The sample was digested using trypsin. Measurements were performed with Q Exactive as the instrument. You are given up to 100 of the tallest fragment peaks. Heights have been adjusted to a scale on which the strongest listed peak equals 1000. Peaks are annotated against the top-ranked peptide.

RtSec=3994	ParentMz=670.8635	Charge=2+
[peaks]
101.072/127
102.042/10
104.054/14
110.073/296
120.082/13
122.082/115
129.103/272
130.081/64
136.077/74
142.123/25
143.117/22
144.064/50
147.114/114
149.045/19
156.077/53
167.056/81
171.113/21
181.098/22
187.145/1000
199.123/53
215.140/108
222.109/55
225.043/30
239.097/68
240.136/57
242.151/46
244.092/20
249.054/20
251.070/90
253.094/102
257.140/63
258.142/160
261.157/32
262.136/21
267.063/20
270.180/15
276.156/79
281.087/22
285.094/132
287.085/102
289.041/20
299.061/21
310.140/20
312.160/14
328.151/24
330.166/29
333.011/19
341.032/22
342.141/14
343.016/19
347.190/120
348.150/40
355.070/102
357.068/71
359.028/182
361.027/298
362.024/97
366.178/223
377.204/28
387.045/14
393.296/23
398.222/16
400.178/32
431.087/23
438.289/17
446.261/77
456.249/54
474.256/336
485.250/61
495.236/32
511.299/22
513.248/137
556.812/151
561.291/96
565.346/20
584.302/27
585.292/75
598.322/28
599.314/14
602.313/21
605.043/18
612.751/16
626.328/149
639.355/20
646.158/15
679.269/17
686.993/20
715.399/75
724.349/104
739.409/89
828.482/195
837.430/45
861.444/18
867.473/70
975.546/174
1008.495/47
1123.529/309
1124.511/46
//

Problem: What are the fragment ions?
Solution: y1 at 147.114 | y2 at 276.156 | y3 at 377.204 | y4 at 474.256 | y5 at 602.313 | y6 at 715.399 | y7 at 828.482 | y8 at 975.546 | y9++ at 556.812 | b3 at 366.178 | b4 at 513.248 | b5 at 626.328 | b6 at 739.409 | b7 at 867.473 | y1-H2O at 129.103 | y2-H2O at 258.142 | y4-H2O at 456.249 | y5-H2O at 584.302 | y5-NH3 at 585.292 | b4-H2O at 495.236 | a4 at 485.250 | internal PTE-H2O at 310.140 | internal PTE at 328.151 | internal HFL at 398.222 | internal HFLI at 511.299 | imm Q at 101.072 | imm H at 110.073 | imm F at 120.082

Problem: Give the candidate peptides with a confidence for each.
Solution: LDHFLIQPTEK (confidence 99%)
Probable co-eluting peptide: TIDGNLYDVAEK [z=2] - b2 at 215.140 | b3 at 330.166 | y3 at 347.190 | y4 at 446.261 | y5 at 561.291 | y6 at 724.349 | y7 at 837.430 | y9 at 1008.495 | y10 at 1123.529